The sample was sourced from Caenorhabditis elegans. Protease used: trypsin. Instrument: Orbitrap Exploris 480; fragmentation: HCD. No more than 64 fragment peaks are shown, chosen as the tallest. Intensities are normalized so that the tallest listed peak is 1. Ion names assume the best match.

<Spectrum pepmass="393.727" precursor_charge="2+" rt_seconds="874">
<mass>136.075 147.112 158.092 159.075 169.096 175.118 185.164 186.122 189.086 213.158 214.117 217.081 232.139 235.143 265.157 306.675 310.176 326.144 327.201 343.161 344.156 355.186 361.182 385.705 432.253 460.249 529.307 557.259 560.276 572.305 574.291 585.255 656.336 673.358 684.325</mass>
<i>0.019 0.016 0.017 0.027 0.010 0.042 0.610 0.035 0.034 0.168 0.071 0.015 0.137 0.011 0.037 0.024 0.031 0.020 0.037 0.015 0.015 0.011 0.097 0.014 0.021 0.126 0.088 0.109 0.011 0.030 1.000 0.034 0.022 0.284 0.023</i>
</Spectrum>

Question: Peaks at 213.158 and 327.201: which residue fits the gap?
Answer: The match is asparagine (N): gap 114.043, residue mass 114.043.

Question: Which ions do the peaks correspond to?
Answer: y1-NH3 = 158.092 | y1 = 175.118 | a2 = 185.164 | internal VN-CO = 186.122 | b2 = 213.158 | internal VN = 214.117 | y2 = 232.139 | b3-NH3 = 310.176 | b3 = 327.201 | internal NVE = 343.161 | y3-NH3 = 344.156 | y3 = 361.182 | y4 = 460.249 | y5-NH3 = 557.259 | y5 = 574.291 | y6-NH3 = 656.336 | y6 = 673.358

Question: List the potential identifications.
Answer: IVNVEGR (99%)